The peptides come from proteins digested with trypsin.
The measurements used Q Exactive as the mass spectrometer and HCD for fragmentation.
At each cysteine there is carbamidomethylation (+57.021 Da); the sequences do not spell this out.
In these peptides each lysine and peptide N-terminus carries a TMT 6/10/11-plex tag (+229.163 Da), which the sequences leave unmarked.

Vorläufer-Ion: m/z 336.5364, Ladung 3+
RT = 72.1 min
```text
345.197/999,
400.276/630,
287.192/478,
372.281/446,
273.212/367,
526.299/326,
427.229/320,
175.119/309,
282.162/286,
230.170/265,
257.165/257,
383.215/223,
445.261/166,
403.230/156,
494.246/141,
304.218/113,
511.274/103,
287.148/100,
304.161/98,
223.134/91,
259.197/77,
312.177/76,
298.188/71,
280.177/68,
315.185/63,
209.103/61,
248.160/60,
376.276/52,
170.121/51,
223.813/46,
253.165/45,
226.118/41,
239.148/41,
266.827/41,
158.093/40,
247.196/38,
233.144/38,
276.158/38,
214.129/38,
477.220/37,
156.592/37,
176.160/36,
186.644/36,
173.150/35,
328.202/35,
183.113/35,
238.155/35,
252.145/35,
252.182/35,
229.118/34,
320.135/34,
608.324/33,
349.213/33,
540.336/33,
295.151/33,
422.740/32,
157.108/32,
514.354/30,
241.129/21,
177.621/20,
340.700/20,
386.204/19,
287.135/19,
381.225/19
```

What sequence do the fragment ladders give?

A neutral mass of 1006.587 Da follows from the precursor at m/z 336.5364 with charge 3+.

For the y series, read from the C-terminus and start from water plus a proton (19.018):
y1 175.119: +156.101 = R
y2 312.177: +137.058 = H
y3 383.215: +71.038 = A
y4 511.274: +128.059 = Q
y5 608.324: +97.050 = P
Final y -> MH+: 399.27 = perhaps A + V, or G + L/I, after taking off the terminal +229.16 (order unknown)

Start at 1.007 (a proton) and follow the b series from the N-terminus:
b1 287.192: +286.185 = G with the terminal +229.16
b2 400.276: +113.084 = L/I

The match is the peptide GIPQAHR. Its calculated mass is 1006.588 Da. The steps do not tell L from I, so the letters chosen there are not shown by the ladders.

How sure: 0.99
Ions assigned: y1 +R = 175.119, y2 +H = 312.177, y2^2 = 156.592, y3 +A = 383.215, y4 +Q = 511.274, y5 +P = 608.324, b1 +G = 287.192, b2 +I = 400.276, y1-H2O = 157.108, y1-NH3 = 158.093, y2-NH3 = 295.151, y4-NH3 = 494.246, a1 = 259.197, a2 = 372.281, cleaved tag = 230.170